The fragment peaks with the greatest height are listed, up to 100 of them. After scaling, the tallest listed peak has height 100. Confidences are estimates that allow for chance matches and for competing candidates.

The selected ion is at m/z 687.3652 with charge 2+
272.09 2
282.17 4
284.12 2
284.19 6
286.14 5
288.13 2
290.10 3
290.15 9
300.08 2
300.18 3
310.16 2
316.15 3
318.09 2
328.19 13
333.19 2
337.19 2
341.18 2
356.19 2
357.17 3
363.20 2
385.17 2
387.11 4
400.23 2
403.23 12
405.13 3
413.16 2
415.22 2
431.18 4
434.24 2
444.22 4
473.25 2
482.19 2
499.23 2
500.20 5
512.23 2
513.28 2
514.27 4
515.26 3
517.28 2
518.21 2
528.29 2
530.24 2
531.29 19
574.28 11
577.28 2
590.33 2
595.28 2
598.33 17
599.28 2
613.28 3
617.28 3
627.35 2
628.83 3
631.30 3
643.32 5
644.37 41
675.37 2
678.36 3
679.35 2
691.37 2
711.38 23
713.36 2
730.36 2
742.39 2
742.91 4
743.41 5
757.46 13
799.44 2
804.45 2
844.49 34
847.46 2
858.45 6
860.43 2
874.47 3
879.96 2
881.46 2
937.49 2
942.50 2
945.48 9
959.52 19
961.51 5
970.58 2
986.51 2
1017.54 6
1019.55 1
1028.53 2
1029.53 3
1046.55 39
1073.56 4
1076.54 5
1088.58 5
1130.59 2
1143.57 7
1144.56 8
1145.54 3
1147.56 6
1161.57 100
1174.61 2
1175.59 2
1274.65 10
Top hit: VLN[Deamidated]SDSILQIDR
P(correct): 0.99
Modified residues: deamidation on N3 | Elemental formula: C58H100N16O22 | Monoisotopic mass: 1372.7198 Da | Precursor mass error: -2.9 ppm | Explained intensity: 63% | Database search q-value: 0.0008
Assignments:
272.09	internal SDS-H2O
290.10	internal SDS
290.15	y2
300.08	internal N[Deamidated]SD-H2O
316.15	internal LN[Deamidated]S
318.09	internal N[Deamidated]SD
328.19	b3
357.17	internal QID
403.23	y3
405.13	internal N[Deamidated]SDS
415.22	b4
431.18	internal LN[Deamidated]SD
512.23	b5-H2O
513.28	y4-H2O
514.27	y4-NH3
515.26	y9-NH3^2
530.24	b5
531.29	y4
599.28	b6-H2O
617.28	b6
627.35	y5-NH3
628.83	y11-H2O^2
644.37	y5
678.36	p-H2O^2
730.36	b7
757.46	y6
844.49	y7
942.50	y8-NH3
959.52	y8
1028.53	y9-H2O
1029.53	y9-NH3
1046.55	y9
1143.57	y10-H2O
1144.56	y10-NH3
1161.57	y10
1274.65	y11

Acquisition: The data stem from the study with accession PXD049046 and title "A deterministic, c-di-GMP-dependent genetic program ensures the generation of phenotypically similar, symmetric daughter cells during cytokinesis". The sample is from Myxococcus xanthus. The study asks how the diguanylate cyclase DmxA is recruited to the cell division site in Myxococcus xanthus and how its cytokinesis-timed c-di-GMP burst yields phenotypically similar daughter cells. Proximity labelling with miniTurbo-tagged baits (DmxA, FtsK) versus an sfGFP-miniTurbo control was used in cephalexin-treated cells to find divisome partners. The protease used was trypsin. Recorded with HCD fragmentation (instrument: Orbitrap Exploris 480).